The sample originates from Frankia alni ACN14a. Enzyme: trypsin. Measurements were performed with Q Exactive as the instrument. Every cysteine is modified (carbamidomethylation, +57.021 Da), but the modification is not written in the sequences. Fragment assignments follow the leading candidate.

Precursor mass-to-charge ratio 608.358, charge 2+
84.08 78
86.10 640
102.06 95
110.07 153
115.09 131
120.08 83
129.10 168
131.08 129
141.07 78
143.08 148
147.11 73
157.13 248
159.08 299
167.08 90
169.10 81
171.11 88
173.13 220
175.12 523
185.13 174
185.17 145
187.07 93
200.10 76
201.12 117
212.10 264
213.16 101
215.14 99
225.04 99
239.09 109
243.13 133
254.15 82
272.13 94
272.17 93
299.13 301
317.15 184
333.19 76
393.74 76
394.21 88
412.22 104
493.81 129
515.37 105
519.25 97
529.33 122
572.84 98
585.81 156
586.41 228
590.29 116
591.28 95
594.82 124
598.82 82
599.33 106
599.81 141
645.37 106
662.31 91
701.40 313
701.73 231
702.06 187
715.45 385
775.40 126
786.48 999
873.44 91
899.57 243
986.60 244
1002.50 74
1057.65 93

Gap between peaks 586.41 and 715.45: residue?
The gap comes to 129.04. The residue that fits is glutamate (E), residue mass 129.04.

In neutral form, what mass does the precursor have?
1214.701 Da, which is the difference m/z − 1.00728 multiplied by 2.

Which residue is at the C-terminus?
It is arginine (R).

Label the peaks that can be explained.
ion	m/z
y1	175.12
y4	515.37
y5	586.41
y6	715.45
y7	786.48
y7(2+)	393.74
y8	899.57
y9	986.60
y9(2+)	493.81
y10	1057.65
y10(2+)	529.33
y11(2+)	572.84
b2	159.08
b4	317.15
b2-H2O	141.07
b3-H2O	212.10
b4-H2O	299.13
b5-H2O	412.22
a2	131.08
internal IA-CO	157.13
internal SI-CO	173.13
internal IA	185.13
internal LV-CO	185.17
internal SI	201.12
internal LV	213.16
internal AEA	272.13
imm(K-NH3)	84.08
imm(L/I)	86.10
imm(E)	102.06

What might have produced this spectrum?
- ASASIAEALVKR (0.99)